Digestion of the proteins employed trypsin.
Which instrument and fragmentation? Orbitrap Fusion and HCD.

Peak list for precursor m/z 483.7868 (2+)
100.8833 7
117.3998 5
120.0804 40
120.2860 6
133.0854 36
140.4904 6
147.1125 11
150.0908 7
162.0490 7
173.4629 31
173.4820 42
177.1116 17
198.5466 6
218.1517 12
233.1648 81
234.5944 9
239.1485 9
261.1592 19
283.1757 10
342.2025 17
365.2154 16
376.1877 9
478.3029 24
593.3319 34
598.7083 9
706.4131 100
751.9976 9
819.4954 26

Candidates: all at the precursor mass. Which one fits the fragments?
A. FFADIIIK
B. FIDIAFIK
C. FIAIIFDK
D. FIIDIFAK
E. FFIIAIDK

Option D.

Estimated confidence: secure
Interpreted peaks: 147.11 [y1]; 218.15 [y2]; 365.22 [y3]; 478.30 [y4]; 593.33 [y5]; 706.41 [y6]; 819.50 [y7]; 261.16 [b2]; 233.16 [a2]; 342.20 [IID internal]; 376.19 [DIF internal]; 120.08 [immonium F]